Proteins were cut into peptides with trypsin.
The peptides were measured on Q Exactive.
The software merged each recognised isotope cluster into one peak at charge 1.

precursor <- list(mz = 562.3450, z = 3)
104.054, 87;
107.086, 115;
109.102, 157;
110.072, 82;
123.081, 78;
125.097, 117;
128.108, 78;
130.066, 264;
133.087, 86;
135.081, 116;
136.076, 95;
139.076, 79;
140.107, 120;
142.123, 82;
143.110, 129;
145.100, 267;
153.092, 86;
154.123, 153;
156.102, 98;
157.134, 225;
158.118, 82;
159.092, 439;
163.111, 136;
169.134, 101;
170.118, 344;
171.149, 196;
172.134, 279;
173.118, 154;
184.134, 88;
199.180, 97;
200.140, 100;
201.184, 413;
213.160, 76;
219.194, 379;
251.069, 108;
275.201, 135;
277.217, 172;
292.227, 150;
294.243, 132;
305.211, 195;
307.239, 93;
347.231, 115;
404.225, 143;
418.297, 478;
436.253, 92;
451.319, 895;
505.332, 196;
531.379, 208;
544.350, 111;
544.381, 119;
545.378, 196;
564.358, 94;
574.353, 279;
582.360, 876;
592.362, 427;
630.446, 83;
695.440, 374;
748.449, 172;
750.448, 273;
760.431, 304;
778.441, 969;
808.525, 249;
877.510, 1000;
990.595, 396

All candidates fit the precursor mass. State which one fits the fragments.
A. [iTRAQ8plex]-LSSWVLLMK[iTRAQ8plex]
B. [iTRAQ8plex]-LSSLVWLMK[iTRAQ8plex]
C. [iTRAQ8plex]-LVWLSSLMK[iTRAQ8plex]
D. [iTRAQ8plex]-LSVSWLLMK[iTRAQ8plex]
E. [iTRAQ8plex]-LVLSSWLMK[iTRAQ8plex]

It is A, [iTRAQ8plex]-LSSWVLLMK[iTRAQ8plex]. The counts of b and y ions that match are 10 for A, 7 for B, 5 for C, 8 for D and 6 for E.

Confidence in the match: 99%
Assignments:
451.319: y1
582.360: y2
695.440: y3
808.525: y4
418.297: b1
505.332: b2
592.362: b3
778.441: b4
877.510: b5
990.595: b6
574.353: b3-18
760.431: b4-18
750.448: a4
213.160: internal VL
104.054: imm M
159.092: imm W
305.211: cleaved tag